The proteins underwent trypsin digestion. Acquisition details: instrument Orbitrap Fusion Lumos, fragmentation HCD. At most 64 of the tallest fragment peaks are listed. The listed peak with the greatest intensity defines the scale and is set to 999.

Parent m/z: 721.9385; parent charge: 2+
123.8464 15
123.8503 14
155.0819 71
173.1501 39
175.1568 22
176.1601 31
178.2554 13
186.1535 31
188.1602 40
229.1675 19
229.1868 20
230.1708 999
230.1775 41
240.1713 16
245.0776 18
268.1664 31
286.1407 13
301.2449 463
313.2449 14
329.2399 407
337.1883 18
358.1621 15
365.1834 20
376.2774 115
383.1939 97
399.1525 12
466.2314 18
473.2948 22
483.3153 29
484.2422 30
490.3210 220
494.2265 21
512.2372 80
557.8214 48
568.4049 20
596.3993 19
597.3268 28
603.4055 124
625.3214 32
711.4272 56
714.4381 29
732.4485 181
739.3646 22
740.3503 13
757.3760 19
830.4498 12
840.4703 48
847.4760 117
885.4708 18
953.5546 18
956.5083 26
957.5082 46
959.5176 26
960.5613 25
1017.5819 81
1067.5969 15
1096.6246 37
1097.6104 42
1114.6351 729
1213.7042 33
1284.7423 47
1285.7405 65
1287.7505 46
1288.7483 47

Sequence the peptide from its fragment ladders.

For precursor m/z 721.9385 and charge 2+: neutral mass 1441.862 Da.

Here is the y series, read from the C-terminus and starting from water plus a proton (19.018):
y1 376.2774: +357.2596 = K(+229.16)
y2 490.3210: +114.0436 = N
y3 603.4055: +113.0845 = L/I
y4 732.4485: +129.0430 = E
y5 847.4760: +115.0275 = D
y6 960.5613: +113.0853 = L/I
y7 1017.5819: +57.0206 = G
y8 1114.6351: +97.0532 = P
Delta mass, final y ion to intact peptide (MH+): 328.23 = V with the terminal +229.16

The b-ion series, read from the N-terminus, with a start of 1.007 (one proton):
b1 329.2399: +328.2326 = V with the terminal +229.16
b3 483.3153: +154.0754 = a gap consistent with G + P
b4 596.3993: +113.0840 = L/I
b5 711.4272: +115.0279 = D
b6 840.4703: +129.0431 = E
b7 953.5546: +113.0843 = L/I
b8 1067.5969: +114.0423 = N
Gap between the last b ion and the whole peptide (MH+, less water): 357.26 = K(+229.16)

Spectrum assigned to [TMT6plex]-VPGIDEINK[TMT6plex] (calc. 1441.855 Da). Telling L from I takes more than these masses.

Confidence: 0.99
Annotation:
m/z 376.2774: y1 +K[TMT6plex]
m/z 490.3210: y2 +N
m/z 603.4055: y3 +I
m/z 732.4485: y4 +E
m/z 847.4760: y5 +D
m/z 960.5613: y6 +I
m/z 1017.5819: y7 +G
m/z 1114.6351: y8 +P
m/z 557.8214: y8^2
m/z 329.2399: b1 +[TMT6plex]-V
m/z 483.3153: b3 +PG
m/z 596.3993: b4 +I
m/z 711.4272: b5 +D
m/z 840.4703: b6 +E
m/z 953.5546: b7 +I
m/z 1067.5969: b8 +N
m/z 473.2948: y2-17
m/z 714.4381: y4-18
m/z 830.4498: y5-17
m/z 1096.6246: y8-18
m/z 1097.6104: y8-17
m/z 301.2449: a1
m/z 568.4049: a4
m/z 155.0819: internal PG
m/z 245.0776: internal DE
m/z 268.1664: internal PGI
m/z 286.1407: internal GID
m/z 358.1621: internal IDE
m/z 383.1939: internal PGID
m/z 512.2372: internal PGIDE
m/z 625.3214: internal PGIDEI
m/z 230.1708: intact tag